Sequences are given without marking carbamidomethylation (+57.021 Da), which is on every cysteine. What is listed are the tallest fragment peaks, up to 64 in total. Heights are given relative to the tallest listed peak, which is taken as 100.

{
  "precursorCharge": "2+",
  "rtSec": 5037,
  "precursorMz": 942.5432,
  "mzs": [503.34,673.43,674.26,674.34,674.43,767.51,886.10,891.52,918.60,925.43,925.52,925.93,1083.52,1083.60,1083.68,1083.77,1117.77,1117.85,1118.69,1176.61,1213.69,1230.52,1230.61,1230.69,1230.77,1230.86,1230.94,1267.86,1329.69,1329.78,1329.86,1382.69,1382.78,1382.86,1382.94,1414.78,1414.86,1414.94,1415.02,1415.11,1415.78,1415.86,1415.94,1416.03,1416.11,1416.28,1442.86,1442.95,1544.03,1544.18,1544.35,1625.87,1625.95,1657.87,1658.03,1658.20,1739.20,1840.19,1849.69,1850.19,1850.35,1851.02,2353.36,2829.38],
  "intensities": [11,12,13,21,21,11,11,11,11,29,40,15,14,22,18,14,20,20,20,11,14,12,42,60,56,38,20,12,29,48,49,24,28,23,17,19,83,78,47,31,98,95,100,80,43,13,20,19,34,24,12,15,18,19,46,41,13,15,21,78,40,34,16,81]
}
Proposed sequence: NINKPTVSLITQTLVDK (prob. 0.60); none of these (prob. 0.40)
Measured neutral mass: 1883.072 Da
Fragment matches: b(7) = 767.51, y(10) = 1117.85, a(13) = 1382.86, y(13) = 1414.86

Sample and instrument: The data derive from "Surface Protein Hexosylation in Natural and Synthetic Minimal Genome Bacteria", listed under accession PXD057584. Organisms in this study: Mycoplasmoides genitalium G37 and Mycoplasma mycoides subsp. capri str. GM12. Conditions of this sample: strain: JCVI-Syn3A; material: membrane-enriched cell fraction; genotype: synthetic minimal genome; medium: SP4 medium with 3 mg/mL maltose; time: stationary phase; extract: trypsin/Lys-C digest, C18 cleanup. The digest was prepared with trypsin. Spectra from LTQ Orbitrap Velos Pro. Fragment masses are of low resolution, good to about 0.5 m/z.